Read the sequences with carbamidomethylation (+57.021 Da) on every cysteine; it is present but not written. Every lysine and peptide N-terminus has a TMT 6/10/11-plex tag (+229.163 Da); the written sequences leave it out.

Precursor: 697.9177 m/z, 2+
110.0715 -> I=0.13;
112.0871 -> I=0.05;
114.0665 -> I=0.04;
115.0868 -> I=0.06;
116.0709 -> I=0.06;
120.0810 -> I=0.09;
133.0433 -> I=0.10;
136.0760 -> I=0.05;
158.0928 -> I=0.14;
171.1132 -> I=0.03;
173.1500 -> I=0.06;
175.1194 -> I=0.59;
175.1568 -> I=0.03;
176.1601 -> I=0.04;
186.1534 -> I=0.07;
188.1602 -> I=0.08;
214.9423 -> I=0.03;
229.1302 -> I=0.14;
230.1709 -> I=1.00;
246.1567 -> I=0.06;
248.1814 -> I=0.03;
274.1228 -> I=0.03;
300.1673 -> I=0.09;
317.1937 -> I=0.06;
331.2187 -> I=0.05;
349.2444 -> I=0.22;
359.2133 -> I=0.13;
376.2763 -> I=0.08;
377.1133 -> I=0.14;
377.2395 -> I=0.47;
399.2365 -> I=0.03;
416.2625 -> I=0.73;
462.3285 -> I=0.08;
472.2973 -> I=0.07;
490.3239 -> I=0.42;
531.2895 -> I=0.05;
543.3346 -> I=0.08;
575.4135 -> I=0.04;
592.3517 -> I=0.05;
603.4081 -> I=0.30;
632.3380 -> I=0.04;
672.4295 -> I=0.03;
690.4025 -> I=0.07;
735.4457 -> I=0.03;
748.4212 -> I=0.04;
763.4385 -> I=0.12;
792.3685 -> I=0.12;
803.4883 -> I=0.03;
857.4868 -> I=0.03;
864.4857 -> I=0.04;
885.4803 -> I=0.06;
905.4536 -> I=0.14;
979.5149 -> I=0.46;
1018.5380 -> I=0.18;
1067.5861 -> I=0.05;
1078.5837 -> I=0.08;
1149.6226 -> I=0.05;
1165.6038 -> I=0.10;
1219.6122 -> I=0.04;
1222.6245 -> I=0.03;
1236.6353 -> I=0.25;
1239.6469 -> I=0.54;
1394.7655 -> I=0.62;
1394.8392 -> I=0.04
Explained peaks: [(376.28, "y1 +K"), (592.35, "y3 +SE"), (359.21, "b1 +E"), (472.30, "b2 +I"), (543.33, "b3 +A"), (690.40, "b4 +F"), (803.49, "b5 +L"), (331.22, "a1"), (1394.84, "parent"), (120.08, "Imm-F"), (230.17, "cleaved tag")]
Candidate: EIAFLSEK (90%)
Calculated mass: 1393.8223 Da; Precursor mass error: -1.0 ppm; Matched intensity: 19%; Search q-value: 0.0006; Protein: Inhibitor of nuclear factor kappa-B kinase-interacting protein (IKBIP, Q70UQ0); Protein positions: 318-325

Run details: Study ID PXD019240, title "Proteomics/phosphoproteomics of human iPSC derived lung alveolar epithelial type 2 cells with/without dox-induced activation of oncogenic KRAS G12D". The sample was prepared from Homo sapiens. Sample details: strain: iPSC line with NKX2-1 GFP and SFTPC tdTomato reporters; material: iPSC-derived alveolar epithelial type 2 cells; genotype: doxycycline-inducible KRAS G12D in AAVS1; extract: whole proteome; tmt mix: doxycycline vs vehicle. Proteins were cut into peptides with trypsin. Source instrument: Q Exactive HF-X. Note that fragments of known charge are reported as if singly charged.